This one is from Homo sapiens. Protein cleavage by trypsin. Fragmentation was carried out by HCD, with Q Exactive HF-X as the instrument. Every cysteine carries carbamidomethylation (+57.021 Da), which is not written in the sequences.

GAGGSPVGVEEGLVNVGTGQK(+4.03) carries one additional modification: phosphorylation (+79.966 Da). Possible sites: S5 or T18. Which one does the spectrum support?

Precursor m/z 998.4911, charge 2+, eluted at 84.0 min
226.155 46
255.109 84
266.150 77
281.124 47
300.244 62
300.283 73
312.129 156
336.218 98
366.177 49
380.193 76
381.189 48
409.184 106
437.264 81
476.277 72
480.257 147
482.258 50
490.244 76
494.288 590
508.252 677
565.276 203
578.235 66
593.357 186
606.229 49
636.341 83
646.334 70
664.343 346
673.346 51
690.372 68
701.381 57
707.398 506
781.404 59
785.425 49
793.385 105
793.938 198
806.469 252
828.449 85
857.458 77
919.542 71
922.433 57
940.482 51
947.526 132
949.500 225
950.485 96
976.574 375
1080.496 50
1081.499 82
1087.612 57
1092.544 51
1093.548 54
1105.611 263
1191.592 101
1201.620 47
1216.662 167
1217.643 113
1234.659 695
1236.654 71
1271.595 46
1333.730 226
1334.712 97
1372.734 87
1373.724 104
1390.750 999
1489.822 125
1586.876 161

The fragment evidence, y5 at 494.288, y12 at 1234.659 and y14 at 1390.750, agrees with S5 but not with T18. Result: site S5, GAGGS(+79.97)PVGVEEGLVNVGTGQK(+4.03).

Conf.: very strong
Fragment ions:
- 312.129: b5-H3PO4
- 336.218: y3
- 409.184: b6-H3PO4
- 437.264: y4
- 476.277: y5-H2O
- 482.258: internal PVGVE
- 494.288: y5
- 508.252: b7-H3PO4
- 565.276: b8-H3PO4
- 578.235: a7
- 593.357: y6
- 606.229: b7
- 664.343: b9-H3PO4
- 690.372: y7-NH3
- 707.398: y7
- 785.425: y16-NH3²⁺
- 793.385: b10-H3PO4
- 793.938: y16²⁺
- 806.469: y8
- 828.449: y17-H3PO4²⁺
- 922.433: b11-H3PO4
- 949.500: parent-H3PO4²⁺
- 976.574: y10
- 1087.612: y11-H2O
- 1105.611: y11
- 1191.592: b14-H3PO4
- 1217.643: y12-NH3
- 1234.659: y12
- 1333.730: y13
- 1372.734: y14-H2O
- 1373.724: y14-NH3
- 1390.750: y14
- 1489.822: y15
- 1586.876: y16